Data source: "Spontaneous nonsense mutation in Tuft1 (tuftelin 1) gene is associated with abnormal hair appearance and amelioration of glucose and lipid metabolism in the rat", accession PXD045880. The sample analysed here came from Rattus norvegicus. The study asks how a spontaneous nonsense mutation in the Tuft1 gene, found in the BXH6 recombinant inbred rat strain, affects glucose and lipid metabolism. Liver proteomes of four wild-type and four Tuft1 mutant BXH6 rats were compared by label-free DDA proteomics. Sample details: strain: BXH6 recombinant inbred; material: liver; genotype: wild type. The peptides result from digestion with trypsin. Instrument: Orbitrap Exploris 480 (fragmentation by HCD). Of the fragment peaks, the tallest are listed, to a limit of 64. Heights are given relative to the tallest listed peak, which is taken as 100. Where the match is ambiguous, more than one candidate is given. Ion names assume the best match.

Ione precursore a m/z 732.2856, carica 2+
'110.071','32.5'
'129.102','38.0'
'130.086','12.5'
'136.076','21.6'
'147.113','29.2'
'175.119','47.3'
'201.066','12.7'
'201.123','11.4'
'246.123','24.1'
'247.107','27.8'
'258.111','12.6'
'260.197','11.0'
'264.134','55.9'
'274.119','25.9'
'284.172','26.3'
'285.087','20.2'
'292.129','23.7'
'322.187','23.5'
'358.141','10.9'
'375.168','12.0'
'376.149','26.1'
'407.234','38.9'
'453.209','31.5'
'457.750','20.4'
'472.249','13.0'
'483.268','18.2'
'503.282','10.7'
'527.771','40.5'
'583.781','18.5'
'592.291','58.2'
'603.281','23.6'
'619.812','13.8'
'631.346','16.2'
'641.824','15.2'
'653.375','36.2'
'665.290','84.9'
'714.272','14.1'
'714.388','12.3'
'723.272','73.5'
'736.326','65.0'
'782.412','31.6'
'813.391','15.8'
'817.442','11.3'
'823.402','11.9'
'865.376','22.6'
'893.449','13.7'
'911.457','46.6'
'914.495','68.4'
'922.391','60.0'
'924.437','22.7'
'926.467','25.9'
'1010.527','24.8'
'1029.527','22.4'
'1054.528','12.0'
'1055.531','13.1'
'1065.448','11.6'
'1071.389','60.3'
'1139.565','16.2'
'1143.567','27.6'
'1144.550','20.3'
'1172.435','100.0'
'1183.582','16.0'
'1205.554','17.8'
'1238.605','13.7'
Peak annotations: [(175.119, "y1+ +R"), (453.209, "y3+ +YD"), (665.290, "y5+ +PD"), (736.326, "y6+ +A"), (865.376, "y7+ +E"), (922.391, "y8+ +G"), (1071.389, "y9+ +C(mmts)"), (1172.435, "y10+ +T"), (292.129, "b2+ +QY"), (274.119, "b2-H2O+"), (375.168, "b3-H2O+"), (376.149, "b3-NH3+"), (264.134, "a2+"), (723.272, "precursor-H2O++"), (136.076, "Imm-Y")]
Sequences that fit: {"QYTC(mmts)GEAPDYDR": "99%"}
Modified residues: methylthio (MMTS) blocking on C4; Monoisotopic mass: 1462.5493 Da; Matched intensity: 40%; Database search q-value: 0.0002; Protein match: Glutathione S-transferase Mu 5 (Gstm5, Q9Z1B2); Residues: 36-47; Protein's organism: Rattus norvegicus